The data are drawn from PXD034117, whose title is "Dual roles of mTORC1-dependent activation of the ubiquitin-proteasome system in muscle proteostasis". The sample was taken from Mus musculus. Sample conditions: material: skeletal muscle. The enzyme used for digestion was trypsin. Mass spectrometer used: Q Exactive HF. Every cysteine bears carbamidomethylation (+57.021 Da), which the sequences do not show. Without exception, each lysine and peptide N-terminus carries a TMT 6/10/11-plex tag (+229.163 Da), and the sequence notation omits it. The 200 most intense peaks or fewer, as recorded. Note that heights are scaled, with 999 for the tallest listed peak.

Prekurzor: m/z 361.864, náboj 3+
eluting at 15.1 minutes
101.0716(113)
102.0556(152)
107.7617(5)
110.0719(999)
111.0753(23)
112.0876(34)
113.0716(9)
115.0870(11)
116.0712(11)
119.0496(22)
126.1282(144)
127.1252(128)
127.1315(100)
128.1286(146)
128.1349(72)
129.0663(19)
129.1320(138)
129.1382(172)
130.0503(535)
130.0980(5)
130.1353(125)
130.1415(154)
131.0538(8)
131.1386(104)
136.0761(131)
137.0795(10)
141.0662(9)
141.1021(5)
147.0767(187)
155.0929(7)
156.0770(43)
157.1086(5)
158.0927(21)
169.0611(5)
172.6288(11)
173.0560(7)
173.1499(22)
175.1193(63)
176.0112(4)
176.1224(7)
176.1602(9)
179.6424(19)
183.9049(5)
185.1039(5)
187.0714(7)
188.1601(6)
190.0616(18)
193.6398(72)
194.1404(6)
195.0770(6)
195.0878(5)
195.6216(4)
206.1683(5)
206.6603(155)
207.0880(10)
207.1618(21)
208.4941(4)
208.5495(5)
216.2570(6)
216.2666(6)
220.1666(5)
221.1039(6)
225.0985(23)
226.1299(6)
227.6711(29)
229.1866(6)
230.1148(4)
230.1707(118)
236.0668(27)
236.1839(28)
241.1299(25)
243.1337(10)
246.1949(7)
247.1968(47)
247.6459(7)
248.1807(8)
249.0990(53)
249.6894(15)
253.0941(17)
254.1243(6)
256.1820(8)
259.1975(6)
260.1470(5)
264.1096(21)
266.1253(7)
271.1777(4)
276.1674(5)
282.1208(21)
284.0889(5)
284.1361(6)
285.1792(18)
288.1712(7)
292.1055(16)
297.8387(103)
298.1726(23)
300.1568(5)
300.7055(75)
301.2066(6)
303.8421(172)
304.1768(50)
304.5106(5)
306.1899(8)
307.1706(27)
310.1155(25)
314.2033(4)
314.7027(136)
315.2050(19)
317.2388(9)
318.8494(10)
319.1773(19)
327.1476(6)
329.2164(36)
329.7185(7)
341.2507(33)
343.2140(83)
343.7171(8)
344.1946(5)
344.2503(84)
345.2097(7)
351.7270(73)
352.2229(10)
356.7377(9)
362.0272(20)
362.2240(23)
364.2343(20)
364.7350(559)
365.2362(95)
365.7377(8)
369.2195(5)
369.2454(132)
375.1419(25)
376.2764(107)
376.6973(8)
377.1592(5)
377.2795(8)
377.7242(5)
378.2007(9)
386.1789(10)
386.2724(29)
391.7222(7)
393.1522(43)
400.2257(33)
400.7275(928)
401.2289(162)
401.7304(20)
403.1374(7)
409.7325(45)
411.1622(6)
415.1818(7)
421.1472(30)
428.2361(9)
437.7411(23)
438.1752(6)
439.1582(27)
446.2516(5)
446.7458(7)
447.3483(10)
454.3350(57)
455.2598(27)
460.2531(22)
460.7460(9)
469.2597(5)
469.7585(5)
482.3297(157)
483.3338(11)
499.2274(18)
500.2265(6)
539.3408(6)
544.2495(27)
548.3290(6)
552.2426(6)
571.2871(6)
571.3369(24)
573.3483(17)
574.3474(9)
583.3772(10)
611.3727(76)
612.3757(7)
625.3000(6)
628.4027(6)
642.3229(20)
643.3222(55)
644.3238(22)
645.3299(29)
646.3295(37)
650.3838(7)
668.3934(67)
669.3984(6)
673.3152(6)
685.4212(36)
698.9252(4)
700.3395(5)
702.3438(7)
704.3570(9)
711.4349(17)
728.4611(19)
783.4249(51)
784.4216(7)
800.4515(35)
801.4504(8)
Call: RIEGDHQ, 50% / RLEGDHQ, 50%
Identified fragments, assuming the first: 147.0767: y1; 284.1361: y2; 386.2724: b1; 193.6398: b1^2+; 628.4027: b3; 314.7027: b3^2+; 685.4212: b4; 343.2140: b4^2+; 800.4515: b5; 400.7275: b5^2+; 469.2597: b6^2+; 129.0663: y1-H2O; 266.1253: y2-H2O; 438.1752: y4-H2O; 439.1582: y4-NH3; 482.3297: b2-NH3; 611.3727: b3-NH3; 306.1899: b3-NH3^2+; 668.3934: b4-NH3; 783.4249: b5-NH3; 391.7222: b5-H2O^2+; 460.2531: b6-H2O^2+; 460.7460: b6-NH3^2+; 169.0611: int EG-H2O; 173.0560: int GD; 187.0714: int EG; 225.0985: int DH-CO; 243.1337: int IE; 253.0941: int DH; 300.1568: int IEG; 310.1155: int GDH; 415.1818: int IEGD; 101.0716: imm. Q; 102.0556: imm. E; 110.0719: imm. H; 112.0876: imm. R-NH3; 230.1707: cleaved tag; 126.1282: reporter ion; 127.1252: reporter ion; 127.1315: reporter ion; 128.1286: reporter ion; 128.1349: reporter ion; 129.1320: reporter ion; 129.1382: reporter ion; 130.1353: reporter ion; 130.1415: reporter ion; 131.1386: reporter ion; 111.0753: imm. H 13C; 194.1404: b1^2+ 13C; 315.2050: b3^2+ 13C; 343.7171: b4^2+ 13C; 401.2289: b5^2+ 13C; 401.7304: b5^2+ 13C2; 469.7585: b6^2+ 13C; 483.3338: b2-NH3 13C; 612.3757: b3-NH3 13C; 669.3984: b4-NH3 13C; 784.4216: b5-NH3 13C; 801.4504: b5 13C